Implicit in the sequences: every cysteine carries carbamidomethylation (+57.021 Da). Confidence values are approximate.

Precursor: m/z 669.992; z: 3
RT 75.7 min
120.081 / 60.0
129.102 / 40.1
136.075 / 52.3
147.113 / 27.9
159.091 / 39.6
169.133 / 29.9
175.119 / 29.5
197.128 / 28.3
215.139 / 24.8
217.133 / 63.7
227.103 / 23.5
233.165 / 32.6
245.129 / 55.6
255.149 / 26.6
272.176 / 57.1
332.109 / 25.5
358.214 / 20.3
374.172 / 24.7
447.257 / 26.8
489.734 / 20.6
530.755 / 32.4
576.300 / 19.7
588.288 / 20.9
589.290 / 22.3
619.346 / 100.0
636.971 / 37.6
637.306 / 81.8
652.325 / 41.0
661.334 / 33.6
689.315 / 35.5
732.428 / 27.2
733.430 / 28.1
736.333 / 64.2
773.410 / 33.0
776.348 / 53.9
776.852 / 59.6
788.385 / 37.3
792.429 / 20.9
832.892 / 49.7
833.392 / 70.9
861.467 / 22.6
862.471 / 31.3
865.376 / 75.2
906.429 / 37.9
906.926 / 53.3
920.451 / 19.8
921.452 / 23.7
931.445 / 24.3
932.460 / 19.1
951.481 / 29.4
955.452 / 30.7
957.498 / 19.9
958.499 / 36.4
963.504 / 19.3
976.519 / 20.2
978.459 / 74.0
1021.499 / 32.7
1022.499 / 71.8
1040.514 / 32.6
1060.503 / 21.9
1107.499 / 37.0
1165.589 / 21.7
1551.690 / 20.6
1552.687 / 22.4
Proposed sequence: VPFISEDLELECEGKDK
Reliability: very high
Calculated monoisotopic mass: 2006.9507 Da; Share of listed intensity explained: 47%; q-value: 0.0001; Protein: Photosystem I reaction center subunit N, chloroplastic (KIW84_052037, A0A9D4WLL5); Organism: Pisum sativum
Identified fragments:
- 637.306: y16 3+ iso1
- 865.376: y7
- 978.459: y8
- 833.392: y14 2+ iso1
- 736.333: y6
- 120.081: Imm-F
- 776.852: y13 2+ iso1
- 776.348: y13 2+
- 906.926: y15 2+ iso1
- 832.892: y14 2+
- 129.102: y1-H2O
- 906.429: y15 2+
- 636.971: y16 3+
- 788.385: b7
- 1107.499: y9
- 689.315: internal PFISED
- 169.133: a2
- 197.128: b2
- 147.113: y1
- 447.257: y4
- 332.109: internal SED
- 1552.687: y13 iso1
- 489.734: y8 2+
- 1551.690: y13
- 358.214: internal PFI
- 576.300: y5

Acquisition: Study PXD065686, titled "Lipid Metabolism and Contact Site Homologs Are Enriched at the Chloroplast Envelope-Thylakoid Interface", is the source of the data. The sample was obtained from Lathyrus oleraceus. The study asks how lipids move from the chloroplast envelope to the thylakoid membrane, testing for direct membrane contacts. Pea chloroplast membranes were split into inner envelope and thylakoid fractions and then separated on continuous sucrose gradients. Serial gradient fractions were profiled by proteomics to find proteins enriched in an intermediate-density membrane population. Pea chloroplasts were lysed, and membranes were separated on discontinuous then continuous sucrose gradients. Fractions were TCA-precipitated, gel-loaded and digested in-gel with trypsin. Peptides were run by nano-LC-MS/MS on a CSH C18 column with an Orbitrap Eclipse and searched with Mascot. Experimental condition: material: chloroplast membrane fraction; extract: sucrose gradient membrane fraction, in-gel tryptic digest. Proteins were proteolysed with trypsin. Run on Orbitrap Eclipse.